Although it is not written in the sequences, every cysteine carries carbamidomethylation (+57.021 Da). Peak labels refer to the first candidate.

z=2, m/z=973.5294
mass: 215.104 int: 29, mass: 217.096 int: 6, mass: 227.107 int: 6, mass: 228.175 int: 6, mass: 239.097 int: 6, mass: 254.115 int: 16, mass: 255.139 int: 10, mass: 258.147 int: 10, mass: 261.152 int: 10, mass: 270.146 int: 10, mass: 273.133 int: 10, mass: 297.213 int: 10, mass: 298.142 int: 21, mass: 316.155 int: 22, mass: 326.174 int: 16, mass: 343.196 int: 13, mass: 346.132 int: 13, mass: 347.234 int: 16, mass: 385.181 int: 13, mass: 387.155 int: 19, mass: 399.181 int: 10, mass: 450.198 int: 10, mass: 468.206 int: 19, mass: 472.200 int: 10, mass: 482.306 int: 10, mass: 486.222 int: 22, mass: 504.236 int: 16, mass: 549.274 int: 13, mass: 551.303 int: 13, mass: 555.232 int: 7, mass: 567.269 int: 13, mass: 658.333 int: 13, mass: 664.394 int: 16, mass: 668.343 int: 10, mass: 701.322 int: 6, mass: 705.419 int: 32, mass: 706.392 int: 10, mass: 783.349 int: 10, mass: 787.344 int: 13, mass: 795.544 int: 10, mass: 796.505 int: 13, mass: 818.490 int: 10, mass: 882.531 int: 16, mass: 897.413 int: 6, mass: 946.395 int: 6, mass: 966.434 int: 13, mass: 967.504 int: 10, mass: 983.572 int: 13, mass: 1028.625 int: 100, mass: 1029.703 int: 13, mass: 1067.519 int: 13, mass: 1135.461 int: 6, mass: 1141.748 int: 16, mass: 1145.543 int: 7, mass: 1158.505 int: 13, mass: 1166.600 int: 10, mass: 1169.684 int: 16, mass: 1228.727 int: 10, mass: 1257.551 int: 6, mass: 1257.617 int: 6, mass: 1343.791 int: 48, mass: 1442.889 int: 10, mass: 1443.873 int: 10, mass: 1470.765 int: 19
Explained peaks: 215.104 -> b2, 258.147 -> internal GSI, 298.142 -> b3-H2O, 316.155 -> b3, 347.234 -> y3, 385.181 -> b4-H2O, 486.222 -> b5-H2O, 504.236 -> b5, 705.419 -> y7, 787.344 -> b8-H2O, 818.490 -> y8, 1028.625 -> y10, 1141.748 -> y11, 1228.727 -> y12, 1343.791 -> y13
Proposed peptide: DVTSTVDSLPLITGSIISK
Est. probability: 0.90
Chemical formula: C85H148N20O31 | Intensity explained: 42% | Bond coverage: 10 of 18 | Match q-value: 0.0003 | Observed mass: 1945.044 Da

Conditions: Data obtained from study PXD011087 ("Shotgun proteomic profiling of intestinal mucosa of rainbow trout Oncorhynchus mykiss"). Derived from Oncorhynchus mykiss. Protein cleavage by trypsin. Data were collected on TripleTOF 5600.